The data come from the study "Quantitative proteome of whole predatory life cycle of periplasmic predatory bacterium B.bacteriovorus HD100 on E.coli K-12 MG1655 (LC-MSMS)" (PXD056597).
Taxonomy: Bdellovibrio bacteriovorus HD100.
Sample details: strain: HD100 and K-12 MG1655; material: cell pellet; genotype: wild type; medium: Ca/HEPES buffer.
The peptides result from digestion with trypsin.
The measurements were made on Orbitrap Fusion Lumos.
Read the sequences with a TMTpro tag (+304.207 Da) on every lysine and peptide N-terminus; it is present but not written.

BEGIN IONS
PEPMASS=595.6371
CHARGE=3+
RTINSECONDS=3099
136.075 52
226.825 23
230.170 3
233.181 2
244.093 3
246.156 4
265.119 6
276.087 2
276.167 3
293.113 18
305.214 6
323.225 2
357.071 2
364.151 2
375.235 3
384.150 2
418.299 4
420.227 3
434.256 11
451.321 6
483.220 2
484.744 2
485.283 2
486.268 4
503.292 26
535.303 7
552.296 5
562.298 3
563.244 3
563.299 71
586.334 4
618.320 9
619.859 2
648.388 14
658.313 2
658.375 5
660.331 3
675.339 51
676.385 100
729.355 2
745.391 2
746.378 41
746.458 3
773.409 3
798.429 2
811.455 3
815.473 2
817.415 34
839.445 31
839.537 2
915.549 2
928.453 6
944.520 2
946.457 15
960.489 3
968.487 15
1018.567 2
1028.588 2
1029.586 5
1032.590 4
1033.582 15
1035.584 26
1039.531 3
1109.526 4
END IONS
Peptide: EEIYEAAGDQTVR, probability 0.99
Modified residues: only the fixed ones
Calculated mass: 1783.8913 Da
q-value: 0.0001
From protein: UDP-N-acetylmuramoyl-tripeptide--D-alanyl-D-alanine ligase (murF, Q6MIF5)
Position in protein: 210-222
Protein's organism: Bdellovibrio bacteriovorus
Order taken from the database: T11-R13
Fragment ions: immonium Y (136.075), int(DQ) (244.093), int(YE-CO) (265.119), int(YE) (293.113), cleaved tag (305.214), int(YEA) (364.151), y3+ (375.235), b1+ (434.256), y4-H2O+ (485.283), y4-NH3+ (486.268), y4+ (503.292), a2+ (535.303), b2+ (563.299), y5+ (618.320), a3+ (648.388), y6-NH3+ (658.313), b3-H2O+ (658.375), y6+ (675.339), b3+ (676.385), y7-NH3+ (729.355), y7+ (746.378), a4+ (811.455), y8+ (817.415), b4+ (839.445), y9-H2O+ (928.453), y9+ (946.457), b5+ (968.487), b6+ (1039.531), y10+ (1109.526)